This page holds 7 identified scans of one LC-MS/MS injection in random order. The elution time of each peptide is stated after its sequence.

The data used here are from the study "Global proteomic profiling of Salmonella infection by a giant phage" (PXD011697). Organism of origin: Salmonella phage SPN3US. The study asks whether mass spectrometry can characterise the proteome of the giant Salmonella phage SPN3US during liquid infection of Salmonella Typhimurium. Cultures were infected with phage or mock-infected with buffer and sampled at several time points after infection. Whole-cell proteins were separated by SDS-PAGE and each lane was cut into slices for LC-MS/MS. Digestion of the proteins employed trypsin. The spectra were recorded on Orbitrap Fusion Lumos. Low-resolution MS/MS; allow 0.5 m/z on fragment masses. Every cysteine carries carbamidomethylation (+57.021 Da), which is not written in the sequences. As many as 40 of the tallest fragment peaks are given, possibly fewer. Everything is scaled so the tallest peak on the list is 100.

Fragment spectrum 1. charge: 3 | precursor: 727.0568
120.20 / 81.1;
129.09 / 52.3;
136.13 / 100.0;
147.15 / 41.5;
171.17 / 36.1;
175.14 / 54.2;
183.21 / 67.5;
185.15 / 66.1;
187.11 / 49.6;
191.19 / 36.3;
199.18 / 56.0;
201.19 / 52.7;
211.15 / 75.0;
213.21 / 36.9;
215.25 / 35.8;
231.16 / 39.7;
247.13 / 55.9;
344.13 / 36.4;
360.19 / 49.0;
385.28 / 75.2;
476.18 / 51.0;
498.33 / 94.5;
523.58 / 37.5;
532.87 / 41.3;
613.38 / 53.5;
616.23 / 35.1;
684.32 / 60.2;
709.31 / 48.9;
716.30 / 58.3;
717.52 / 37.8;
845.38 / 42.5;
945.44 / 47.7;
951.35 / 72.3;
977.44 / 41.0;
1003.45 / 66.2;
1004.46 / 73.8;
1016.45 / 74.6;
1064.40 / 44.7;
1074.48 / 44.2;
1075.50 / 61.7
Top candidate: QVQHSELELVANFADIPLR
How sure: 0.99
Other contenders: none
Ion assignments: 120.20 [imm F]; 175.14 [y(1)]; 247.13 [b(4)++]; 385.28 [y(3)]; 476.18 [b(8)++ or b(4)-NH3]; 498.33 [y(4)]; 532.87 [b(9)++]; 613.38 [y(5)]; 684.32 [y(6)]; 709.31 [b(6)]; 945.44 [y(8)]; 951.35 [b(8)]; 1003.45 [b(18)++]; 1016.45 [y(9)]
RT: 88.4 min

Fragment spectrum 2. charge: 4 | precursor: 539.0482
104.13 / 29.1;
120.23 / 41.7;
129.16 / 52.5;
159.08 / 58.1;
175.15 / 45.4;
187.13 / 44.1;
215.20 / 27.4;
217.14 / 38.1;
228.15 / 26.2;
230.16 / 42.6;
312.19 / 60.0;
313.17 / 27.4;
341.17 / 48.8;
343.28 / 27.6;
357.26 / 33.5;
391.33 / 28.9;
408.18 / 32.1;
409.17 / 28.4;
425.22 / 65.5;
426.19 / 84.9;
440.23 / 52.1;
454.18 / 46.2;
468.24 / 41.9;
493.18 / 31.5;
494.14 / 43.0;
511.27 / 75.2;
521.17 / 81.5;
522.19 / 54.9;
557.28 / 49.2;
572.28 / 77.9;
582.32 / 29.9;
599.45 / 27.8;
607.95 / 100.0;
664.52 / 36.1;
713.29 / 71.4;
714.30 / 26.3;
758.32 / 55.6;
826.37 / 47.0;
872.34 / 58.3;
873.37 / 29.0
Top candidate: MLKPNELITGALNWFLHR
How sure: 0.99
Other contenders: none
Ion assignments: 104.13 [imm M]; 159.08 [imm W]; 175.15 [y(1)]; 187.13 [b(3)++]; 217.14 [a(2)]; 312.19 [y(2)]; 357.26 [b(6)++]; 425.22 [y(3)]; 493.18 [y(7)++]; 521.17 [b(9)++]; 557.28 [y(9)++]; 572.28 [y(4)]; 607.95 [y(10)++]; 664.52 [y(11)++]; 713.29 [b(6)]; 714.30 [b(6) isotope]; 758.32 [y(5)]; 826.37 [b(7)]; 872.34 [y(6)]; 873.37 [y(6) isotope]
RT: 117.2 min

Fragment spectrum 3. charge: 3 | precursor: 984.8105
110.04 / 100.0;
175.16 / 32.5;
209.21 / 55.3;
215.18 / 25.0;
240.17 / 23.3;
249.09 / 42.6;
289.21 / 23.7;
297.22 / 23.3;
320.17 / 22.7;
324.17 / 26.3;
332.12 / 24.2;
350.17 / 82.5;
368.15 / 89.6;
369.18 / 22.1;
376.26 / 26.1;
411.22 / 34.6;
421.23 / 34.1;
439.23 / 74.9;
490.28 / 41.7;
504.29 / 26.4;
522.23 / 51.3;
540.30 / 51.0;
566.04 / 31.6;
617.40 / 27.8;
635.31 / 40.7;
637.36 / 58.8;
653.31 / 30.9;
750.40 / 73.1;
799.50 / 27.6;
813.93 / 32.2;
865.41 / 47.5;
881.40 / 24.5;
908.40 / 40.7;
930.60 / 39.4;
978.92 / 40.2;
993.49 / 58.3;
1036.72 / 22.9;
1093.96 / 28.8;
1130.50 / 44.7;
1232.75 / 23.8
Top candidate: ETHATLLDVLSEQQEQHQDLFNSNR
How sure: 0.99
Other contenders: none
Ion assignments: 110.04 [imm H]; 175.16 [y(1)]; 289.21 [y(2)]; 350.17 [b(3)-H2O]; 368.15 [b(3)]; 369.18 [b(3) isotope]; 376.26 [y(3)]; 421.23 [b(4)-H2O]; 439.23 [b(4)]; 490.28 [y(4)]; 522.23 [b(5)-H2O]; 540.30 [b(5)]; 566.04 [y(9)++]; 635.31 [b(6)-H2O]; 637.36 [y(5)]; 653.31 [b(6)]; 750.40 [y(6)]; 865.41 [y(7)]; 881.40 [b(8)]; 908.40 [y(23)+++]; 930.60 [y(15)++]; 978.92 [p-H2O+++]; 993.49 [y(8)]; 1036.72 [y(17)++]; 1093.96 [y(18)++]; 1130.50 [y(9)]
RT: 82.7 min

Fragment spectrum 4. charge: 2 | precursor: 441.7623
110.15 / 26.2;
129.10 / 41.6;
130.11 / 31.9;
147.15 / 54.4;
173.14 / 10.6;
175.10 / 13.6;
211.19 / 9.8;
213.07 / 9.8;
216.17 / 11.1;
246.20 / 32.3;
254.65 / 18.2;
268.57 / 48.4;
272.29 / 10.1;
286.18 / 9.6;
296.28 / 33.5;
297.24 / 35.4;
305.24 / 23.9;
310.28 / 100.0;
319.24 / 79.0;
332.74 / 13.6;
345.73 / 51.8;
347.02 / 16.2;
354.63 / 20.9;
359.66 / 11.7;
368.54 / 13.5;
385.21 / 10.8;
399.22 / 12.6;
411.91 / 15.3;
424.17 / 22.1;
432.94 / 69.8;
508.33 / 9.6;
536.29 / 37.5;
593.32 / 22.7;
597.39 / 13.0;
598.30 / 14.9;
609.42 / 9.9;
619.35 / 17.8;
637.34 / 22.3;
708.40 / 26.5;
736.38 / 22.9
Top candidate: RELHTVK
How sure: 0.99
Other contenders: none
Ion assignments: 110.15 [imm H]; 129.10 [a(1) or y(1)-H2O]; 147.15 [y(1)]; 246.20 [y(2)]; 286.18 [b(2)]; 319.24 [b(5)++]; 399.22 [b(3)]; 432.94 [p-H2O++]; 508.33 [a(4)]; 536.29 [b(4)]; 597.39 [y(5)]; 619.35 [b(5)-H2O]; 637.34 [b(5)]; 708.40 [y(6)-H2O or a(6)]; 736.38 [b(6)]
RT: 31.2 min

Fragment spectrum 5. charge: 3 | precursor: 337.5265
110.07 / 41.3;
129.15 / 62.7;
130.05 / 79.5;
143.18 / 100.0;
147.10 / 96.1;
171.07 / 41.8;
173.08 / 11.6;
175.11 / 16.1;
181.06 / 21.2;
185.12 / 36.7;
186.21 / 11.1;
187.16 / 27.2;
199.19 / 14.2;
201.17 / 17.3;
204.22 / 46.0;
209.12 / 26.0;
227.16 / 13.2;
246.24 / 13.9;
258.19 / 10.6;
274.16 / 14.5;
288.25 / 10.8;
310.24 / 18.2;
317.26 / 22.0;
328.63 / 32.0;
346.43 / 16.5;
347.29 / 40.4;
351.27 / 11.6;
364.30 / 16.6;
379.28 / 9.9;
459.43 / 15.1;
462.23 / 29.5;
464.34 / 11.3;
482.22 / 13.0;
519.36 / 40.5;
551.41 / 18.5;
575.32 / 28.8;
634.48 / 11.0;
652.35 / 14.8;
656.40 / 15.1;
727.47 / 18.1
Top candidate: LGIAHGDTVK
How sure: 0.99
Other contenders: none
Ion assignments: 110.07 [imm H]; 129.15 [y(1)-H2O]; 143.18 [a(2)]; 147.10 [y(1)]; 171.07 [b(2)]; 246.24 [y(2)]; 328.63 [y(6)++]; 347.29 [y(3)]; 364.30 [y(7)++]; 462.23 [y(4)]; 519.36 [y(5)]; 656.40 [y(6)]; 727.47 [y(7)]
RT: 41.6 min

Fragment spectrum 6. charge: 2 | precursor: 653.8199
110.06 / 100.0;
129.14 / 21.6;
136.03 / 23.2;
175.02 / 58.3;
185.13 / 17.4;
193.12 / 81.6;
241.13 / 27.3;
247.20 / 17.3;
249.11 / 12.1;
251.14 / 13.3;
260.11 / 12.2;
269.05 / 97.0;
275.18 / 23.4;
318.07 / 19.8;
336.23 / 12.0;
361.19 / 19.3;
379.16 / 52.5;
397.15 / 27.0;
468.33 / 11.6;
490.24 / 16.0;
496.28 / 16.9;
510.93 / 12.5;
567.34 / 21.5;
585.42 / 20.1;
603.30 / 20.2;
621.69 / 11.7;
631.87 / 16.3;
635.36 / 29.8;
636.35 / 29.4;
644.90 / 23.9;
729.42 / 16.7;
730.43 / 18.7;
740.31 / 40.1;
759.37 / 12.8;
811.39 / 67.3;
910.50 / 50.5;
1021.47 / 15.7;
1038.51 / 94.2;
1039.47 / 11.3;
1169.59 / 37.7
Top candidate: HMQVAHLEADR
How sure: 0.99
Other contenders: none
Ion assignments: 175.02 [y(1)]; 241.13 [a(2)]; 251.14 [b(2)-H2O]; 269.05 [b(2)]; 361.19 [y(3)]; 379.16 [b(3)-H2O]; 397.15 [b(3)]; 468.33 [a(4)]; 490.24 [y(4)]; 496.28 [b(4)]; 510.93 [y(9)-H2O++]; 567.34 [b(5)]; 585.42 [y(10)++]; 603.30 [y(5)]; 644.90 [p-H2O++]; 740.31 [y(6)]; 811.39 [y(7)]; 910.50 [y(8)]; 1021.47 [y(9)-NH3]; 1038.51 [y(9)]; 1039.47 [y(9) isotope]; 1169.59 [y(10)]
RT: 34.0 min

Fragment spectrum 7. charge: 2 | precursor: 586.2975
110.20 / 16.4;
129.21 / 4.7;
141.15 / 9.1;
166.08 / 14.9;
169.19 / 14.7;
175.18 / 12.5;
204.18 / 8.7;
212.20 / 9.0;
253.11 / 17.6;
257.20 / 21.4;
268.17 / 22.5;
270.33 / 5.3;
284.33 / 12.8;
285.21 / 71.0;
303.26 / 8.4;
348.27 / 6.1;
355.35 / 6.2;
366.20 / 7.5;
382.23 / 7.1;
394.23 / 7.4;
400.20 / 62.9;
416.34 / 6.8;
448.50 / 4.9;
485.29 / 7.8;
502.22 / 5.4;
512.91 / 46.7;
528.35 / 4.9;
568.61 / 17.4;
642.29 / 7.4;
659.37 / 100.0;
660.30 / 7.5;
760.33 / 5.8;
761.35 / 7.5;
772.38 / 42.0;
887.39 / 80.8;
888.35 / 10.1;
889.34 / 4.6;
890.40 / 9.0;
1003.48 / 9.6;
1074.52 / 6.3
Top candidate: FHDIPNTTAR
How sure: 0.99
Other contenders: none
Ion assignments: 110.20 [imm H]; 175.18 [y(1)]; 257.20 [a(2)]; 268.17 [b(2)-NH3]; 285.21 [b(2)]; 382.23 [b(3)-H2O]; 400.20 [b(3)]; 448.50 [y(4)]; 485.29 [a(4)]; 512.91 [y(9)++]; 642.29 [y(6)-NH3]; 659.37 [y(6)]; 660.30 [y(6) isotope]; 772.38 [y(7)]; 887.39 [y(8)]; 888.35 [y(8) isotope]
RT: 33.4 min